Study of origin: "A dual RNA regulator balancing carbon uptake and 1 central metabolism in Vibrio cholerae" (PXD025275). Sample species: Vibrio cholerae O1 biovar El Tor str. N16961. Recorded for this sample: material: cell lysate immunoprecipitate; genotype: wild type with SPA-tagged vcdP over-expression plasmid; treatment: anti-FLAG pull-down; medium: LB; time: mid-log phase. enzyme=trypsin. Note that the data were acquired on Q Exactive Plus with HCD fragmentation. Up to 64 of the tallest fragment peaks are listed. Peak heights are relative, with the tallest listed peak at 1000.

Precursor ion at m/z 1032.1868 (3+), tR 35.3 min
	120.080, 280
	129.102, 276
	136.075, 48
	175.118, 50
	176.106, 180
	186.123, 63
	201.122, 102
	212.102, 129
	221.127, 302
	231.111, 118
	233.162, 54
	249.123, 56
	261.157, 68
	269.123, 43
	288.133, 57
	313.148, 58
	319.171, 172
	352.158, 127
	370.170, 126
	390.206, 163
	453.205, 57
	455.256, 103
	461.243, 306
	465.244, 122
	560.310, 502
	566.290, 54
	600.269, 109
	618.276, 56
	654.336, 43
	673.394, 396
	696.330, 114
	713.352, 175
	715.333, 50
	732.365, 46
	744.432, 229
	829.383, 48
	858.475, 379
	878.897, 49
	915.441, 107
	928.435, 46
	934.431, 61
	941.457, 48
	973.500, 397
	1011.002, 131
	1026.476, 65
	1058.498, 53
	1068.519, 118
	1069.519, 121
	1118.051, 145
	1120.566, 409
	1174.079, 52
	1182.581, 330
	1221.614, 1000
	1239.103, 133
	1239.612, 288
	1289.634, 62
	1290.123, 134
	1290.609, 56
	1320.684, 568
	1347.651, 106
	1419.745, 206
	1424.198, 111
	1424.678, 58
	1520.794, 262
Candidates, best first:
* FTGPNTIEVDGEEGKTVVTFDNAIVAAGSR, probability 99%
PTMs: none
Chemical formula: C134H212N36O48
Precursor mass error: +4.2 ppm
Protein match: Dihydrolipoyl dehydrogenase (lpd, Q9KPF6)
Species: Vibrio cholerae
Observed mass: 3093.539 Da
Assignments:
  120.08 immonium F
  175.12 y1
  186.12 int. GK
  201.12 int. TV
  212.10 int. PN
  221.13 a2
  231.11 b2-H2O
  249.12 b2
  269.12 int. GPN
  288.13 b3-H2O
  313.15 int. PNT
  319.17 y3
  370.17 int. TGPN
  390.21 y4
  461.24 y5
  560.31 y6
  600.27 b6-H2O
  618.28 b6
  654.34 int. PNTIEV
  673.39 y7
  713.35 b7-H2O
  744.43 y8
  829.38 b16-H2O++
  858.48 y9
  941.46 b9-H2O
  973.50 y10
  1011.00 y20++
  1068.52 y21++
  1118.05 y22++
  1120.57 y11
  1174.08 y23-NH3++
  1182.58 y23++
  1221.61 y12
  1289.63 y25++
  1320.68 y13
  1419.75 y14
  1520.79 y15